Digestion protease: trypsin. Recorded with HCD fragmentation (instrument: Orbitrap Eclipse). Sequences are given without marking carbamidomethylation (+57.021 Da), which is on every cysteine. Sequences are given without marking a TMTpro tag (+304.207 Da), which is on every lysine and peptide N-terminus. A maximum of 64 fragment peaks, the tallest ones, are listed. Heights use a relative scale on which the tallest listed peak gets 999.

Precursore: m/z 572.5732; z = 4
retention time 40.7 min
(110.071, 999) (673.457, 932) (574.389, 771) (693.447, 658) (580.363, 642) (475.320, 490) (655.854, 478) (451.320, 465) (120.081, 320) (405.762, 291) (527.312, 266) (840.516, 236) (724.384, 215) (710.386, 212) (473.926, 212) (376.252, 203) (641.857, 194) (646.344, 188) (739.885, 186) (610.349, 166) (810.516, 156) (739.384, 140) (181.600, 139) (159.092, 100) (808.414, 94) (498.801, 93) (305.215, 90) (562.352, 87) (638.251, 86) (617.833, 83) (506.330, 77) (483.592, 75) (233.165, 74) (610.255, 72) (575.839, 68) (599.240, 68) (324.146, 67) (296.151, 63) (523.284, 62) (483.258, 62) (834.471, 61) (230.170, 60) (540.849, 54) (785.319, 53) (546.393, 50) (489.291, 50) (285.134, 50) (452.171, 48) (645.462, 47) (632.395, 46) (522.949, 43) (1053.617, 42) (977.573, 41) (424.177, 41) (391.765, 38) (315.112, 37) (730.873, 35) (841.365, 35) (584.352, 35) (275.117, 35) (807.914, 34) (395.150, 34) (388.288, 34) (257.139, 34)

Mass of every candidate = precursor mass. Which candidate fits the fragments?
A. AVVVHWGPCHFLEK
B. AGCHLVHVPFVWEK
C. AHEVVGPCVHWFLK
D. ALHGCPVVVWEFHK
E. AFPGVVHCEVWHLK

The answer is A, AVVVHWGPCHFLEK. The number of matched b and y ions is 23 for A, 3 for B, 4 for C, 2 for D and 2 for E.

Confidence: 0.99
Assigned peaks:
m/z 110.071: imm. H
m/z 120.081: imm. F
m/z 159.092: imm. W
m/z 257.139: HF-CO internal
m/z 285.134: HF internal
m/z 296.151: HW-CO internal
m/z 305.215: tag ion
m/z 315.112: GPC internal
m/z 324.146: HW internal
m/z 376.252: b1
m/z 395.150: PCH internal
m/z 405.762: b5^2
m/z 451.320: y1
m/z 452.171: GPCH internal
m/z 475.320: b2
m/z 483.258: b10^3
m/z 483.592: b10^3 isotope
m/z 489.291: y5^2
m/z 498.801: b6^2
m/z 527.312: b7^2
m/z 546.393: a3
m/z 562.352: y2-H2O
m/z 574.389: b3
m/z 575.839: b8^2
m/z 580.363: y2
m/z 617.833: y7^2
m/z 645.462: a4
m/z 646.344: y8^2
m/z 655.854: b9^2
m/z 673.457: b4
m/z 693.447: y3
m/z 724.384: b10^2
m/z 730.873: y9-NH3^2
m/z 739.384: y9^2
m/z 739.885: y9^2 isotope
m/z 807.914: y10^2
m/z 810.516: b5
m/z 840.516: y4
m/z 977.573: y5
m/z 1053.617: b7